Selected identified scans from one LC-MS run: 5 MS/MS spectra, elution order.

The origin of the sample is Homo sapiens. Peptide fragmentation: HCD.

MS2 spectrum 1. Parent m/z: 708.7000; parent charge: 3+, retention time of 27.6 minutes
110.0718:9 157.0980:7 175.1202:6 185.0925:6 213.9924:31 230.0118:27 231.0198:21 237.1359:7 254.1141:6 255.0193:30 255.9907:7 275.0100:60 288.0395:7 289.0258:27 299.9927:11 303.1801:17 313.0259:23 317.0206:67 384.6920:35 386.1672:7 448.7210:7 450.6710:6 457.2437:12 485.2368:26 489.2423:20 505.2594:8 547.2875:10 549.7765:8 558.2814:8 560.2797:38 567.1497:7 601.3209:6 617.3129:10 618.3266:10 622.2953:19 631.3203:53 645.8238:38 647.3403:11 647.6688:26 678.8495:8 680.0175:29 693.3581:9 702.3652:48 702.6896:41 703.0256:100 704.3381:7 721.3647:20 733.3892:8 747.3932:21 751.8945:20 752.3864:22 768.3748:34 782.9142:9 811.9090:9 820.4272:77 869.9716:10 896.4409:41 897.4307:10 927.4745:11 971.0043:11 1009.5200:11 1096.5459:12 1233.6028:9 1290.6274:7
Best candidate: SPSNVHVIGHSLGAHAAGEAGR 0.99
Calculated mass: 2123.0620 Da
Protein match: Pancreatic triacylglycerol lipase (PNLIP, P16233)
Interpreted peaks: imm. H at 110.0718, a2 at 157.0980, y1 at 175.1202, b2 at 185.0925, internal VH at 237.1359, b3-H2O at 254.1141, y3 at 303.1801, y8^2+ at 384.6920, b4 at 386.1672, y10^2+ at 448.7210, a5 at 457.2437, b5 at 485.2368, y5 at 489.2423, y11^2+ at 505.2594, b11-NH3^2+ at 549.7765, b11^2+ at 558.2814, y6 at 560.2797, y13^2+ at 617.3129, y19^3+ at 618.3266, b6 at 622.2953, y7 at 631.3203, y14^2+ at 645.8238, b14^2+ at 678.8495, y15-H2O^2+ at 693.3581, y15^2+ at 702.3652, precursor-H2O^3+ at 702.6896, precursor-NH3^3+ at 703.0256, b7-NH3 at 704.3381, b7 at 721.3647, b15^2+ at 747.3932, y16^2+ at 751.8945, y8 at 768.3748, b16^2+ at 782.9142, y17-NH3^2+ at 811.9090, y17^2+ at 820.4272, y18^2+ at 869.9716, y10 at 896.4409, y11 at 1009.5200, y12 at 1096.5459, y13 at 1233.6028, y14 at 1290.6274

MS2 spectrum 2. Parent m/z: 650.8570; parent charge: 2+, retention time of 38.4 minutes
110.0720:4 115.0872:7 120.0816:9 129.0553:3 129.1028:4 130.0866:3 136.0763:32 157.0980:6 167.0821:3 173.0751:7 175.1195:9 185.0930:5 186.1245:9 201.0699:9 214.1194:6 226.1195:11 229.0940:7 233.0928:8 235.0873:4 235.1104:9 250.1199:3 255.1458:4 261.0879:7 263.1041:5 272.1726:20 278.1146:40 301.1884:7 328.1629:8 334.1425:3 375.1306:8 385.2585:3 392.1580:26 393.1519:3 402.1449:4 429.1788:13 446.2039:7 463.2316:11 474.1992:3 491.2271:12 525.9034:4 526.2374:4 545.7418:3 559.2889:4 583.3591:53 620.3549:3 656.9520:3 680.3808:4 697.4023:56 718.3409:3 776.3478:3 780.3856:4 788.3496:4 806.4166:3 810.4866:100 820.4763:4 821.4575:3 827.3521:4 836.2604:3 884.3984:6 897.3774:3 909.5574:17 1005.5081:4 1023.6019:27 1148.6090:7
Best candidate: YNNVINPTLPR 0.99
Calculated mass: 1299.6935 Da
Protein match: Pancreatic triacylglycerol lipase (PNLIP, P16233)
Interpreted peaks: imm. Y at 136.0763, y1 at 175.1195, internal NV-CO at 186.1245, internal NV at 214.1194, internal NN at 229.0940, a2 at 250.1199, y2-NH3 at 255.1458, b2-NH3 at 261.0879, y2 at 272.1726, b2 at 278.1146, internal NNV at 328.1629, b3-NH3 at 375.1306, y3 at 385.2585, b3 at 392.1580, a4 at 463.2316, b4-NH3 at 474.1992, b4 at 491.2271, y5 at 583.3591, y6-NH3 at 680.3808, y6 at 697.4023, y7 at 810.4866, y8 at 909.5574, y9 at 1023.6019

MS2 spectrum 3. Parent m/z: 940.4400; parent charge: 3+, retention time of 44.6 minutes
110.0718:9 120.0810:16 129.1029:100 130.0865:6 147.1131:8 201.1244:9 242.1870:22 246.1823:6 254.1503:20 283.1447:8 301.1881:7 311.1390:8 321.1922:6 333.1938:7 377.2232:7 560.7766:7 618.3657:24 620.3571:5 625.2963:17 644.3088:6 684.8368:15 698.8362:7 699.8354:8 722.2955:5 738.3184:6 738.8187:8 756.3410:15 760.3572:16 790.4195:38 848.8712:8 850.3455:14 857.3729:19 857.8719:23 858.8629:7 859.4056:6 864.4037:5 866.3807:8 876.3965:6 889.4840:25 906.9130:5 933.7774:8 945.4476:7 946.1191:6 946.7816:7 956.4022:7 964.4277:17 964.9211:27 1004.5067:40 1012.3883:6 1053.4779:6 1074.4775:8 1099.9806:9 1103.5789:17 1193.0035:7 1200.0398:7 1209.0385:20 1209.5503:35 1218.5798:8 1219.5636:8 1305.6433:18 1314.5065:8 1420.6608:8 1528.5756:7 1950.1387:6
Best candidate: (+42.01)-TLKPDSTHSNEFDSDVDVGDLQMVK 0.90
Calculated mass: 2818.2967 Da
Protein match: Pancreatic triacylglycerol lipase (PNLIP, P16233)
Interpreted peaks: imm. H at 110.0718, imm. F at 120.0810, y1-H2O at 129.1029, y1-NH3 at 130.0865, y1 at 147.1131, y2 at 246.1823, y3 at 377.2232, y5 at 618.3657, y12-H2O^2+ at 644.3088, y7 at 790.4195, b15-NH3^2+ at 850.3455, b15^2+ at 858.8629, y8 at 889.4840, y9 at 1004.5067, y10 at 1103.5789, y22-H2O^2+ at 1209.0385, y22-H2O^2+ isotope at 1209.5503, y12 at 1305.6433, y13 at 1420.6608

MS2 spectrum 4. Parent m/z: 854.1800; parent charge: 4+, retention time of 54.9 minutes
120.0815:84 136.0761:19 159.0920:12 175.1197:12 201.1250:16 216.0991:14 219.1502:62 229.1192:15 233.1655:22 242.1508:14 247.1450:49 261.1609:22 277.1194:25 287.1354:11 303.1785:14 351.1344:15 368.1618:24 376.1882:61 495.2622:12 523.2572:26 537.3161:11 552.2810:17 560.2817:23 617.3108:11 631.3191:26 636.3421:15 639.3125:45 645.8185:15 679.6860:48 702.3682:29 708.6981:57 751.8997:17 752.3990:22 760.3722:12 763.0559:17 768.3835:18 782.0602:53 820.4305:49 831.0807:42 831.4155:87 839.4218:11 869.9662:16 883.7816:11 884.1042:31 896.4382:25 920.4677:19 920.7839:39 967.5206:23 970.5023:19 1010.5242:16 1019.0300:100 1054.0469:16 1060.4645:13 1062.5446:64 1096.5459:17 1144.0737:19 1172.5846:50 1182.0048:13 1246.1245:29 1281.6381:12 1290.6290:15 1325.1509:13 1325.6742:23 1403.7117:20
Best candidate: FVEFLQSAFGYSPSNVHVIGHSLGAHAAGEAGR isolated at M+1 0.90
Calculated mass: 3411.6749 Da
Protein match: Pancreatic triacylglycerol lipase (PNLIP, P16233)
Interpreted peaks: imm. F at 120.0815, imm. Y at 136.0761, y1 at 175.1197, internal SL at 201.1250, internal QS at 216.0991, a2 at 219.1502, internal VE at 229.1192, internal FL-CO at 233.1655, internal LQ at 242.1508, b2 at 247.1450, internal FL at 261.1609, internal EF at 277.1194, internal QSA at 287.1354, y3 at 303.1785, internal FGY at 368.1618, b3 at 376.1882, a4 at 495.2622, b4 at 523.2572, y6 at 560.2817, y13^2+ at 617.3108, y7 at 631.3191, b5 at 636.3421, y14^2+ at 645.8185, y21^3+ at 679.6860, y15^2+ at 702.3682, y22^3+ at 708.6981, y16^2+ at 751.8997, y16^2+ isotope at 752.3990, y23^3+ at 763.0559, y8 at 768.3835, y24^3+ at 782.0602, y17^2+ at 820.4305, y25^3+ at 831.0807, y25^3+ isotope at 831.4155, y9 at 839.4218, y18^2+ at 869.9662, y27^3+ at 883.7816, y10 at 896.4382, y20^2+ at 970.5023, y21-NH3^2+ at 1010.5242, y21^2+ at 1019.0300, y22^2+ at 1062.5446, y12 at 1096.5459, y23^2+ at 1144.0737, y24^2+ at 1172.5846, y25^2+ at 1246.1245, y26^2+ at 1281.6381, y14 at 1290.6290, y27^2+ at 1325.1509, y15 at 1403.7117

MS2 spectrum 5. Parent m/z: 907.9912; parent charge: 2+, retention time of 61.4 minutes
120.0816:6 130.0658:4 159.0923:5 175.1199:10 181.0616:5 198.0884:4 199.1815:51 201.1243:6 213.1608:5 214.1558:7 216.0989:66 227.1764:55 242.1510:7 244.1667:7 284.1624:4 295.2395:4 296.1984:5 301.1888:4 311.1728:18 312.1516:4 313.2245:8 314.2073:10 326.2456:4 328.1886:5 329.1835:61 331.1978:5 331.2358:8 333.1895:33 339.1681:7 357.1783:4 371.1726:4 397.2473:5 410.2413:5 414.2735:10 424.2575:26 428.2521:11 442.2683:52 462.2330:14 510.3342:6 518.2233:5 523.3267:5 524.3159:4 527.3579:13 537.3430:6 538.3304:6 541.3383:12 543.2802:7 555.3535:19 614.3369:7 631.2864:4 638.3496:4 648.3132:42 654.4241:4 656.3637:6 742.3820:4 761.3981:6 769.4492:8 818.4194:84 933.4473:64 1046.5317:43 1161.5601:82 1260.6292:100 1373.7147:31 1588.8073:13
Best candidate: ILSQIVDIDGIWEGTR 0.99
Calculated mass: 1813.9574 Da
Protein match: Pancreatic triacylglycerol lipase (PNLIP, P16233)
Interpreted peaks: imm. W at 159.0923, y1 at 175.1199, internal SQ-H2O at 198.0884, a2 at 199.1815, internal LS at 201.1243, internal IV at 213.1608, internal QI-CO at 214.1558, internal SQ at 216.0989, b2 at 227.1764, internal QI at 242.1510, b3-H2O at 296.1984, internal LSQ-H2O at 311.1728, b3 at 314.2073, internal IVD at 328.1886, internal LSQ at 329.1835, y3 at 333.1895, a4 at 414.2735, b4-H2O at 424.2575, internal SQIV at 428.2521, b4 at 442.2683, y4 at 462.2330, a5 at 527.3579, b5-H2O at 537.3430, b5-NH3 at 538.3304, b5 at 555.3535, y5-NH3 at 631.2864, y5 at 648.3132, b6 at 654.4241, y13-H2O^2+ at 742.3820, y6 at 761.3981, b7 at 769.4492, y7 at 818.4194, y8 at 933.4473, y9 at 1046.5317, y10 at 1161.5601, y11 at 1260.6292, y12 at 1373.7147, y14 at 1588.8073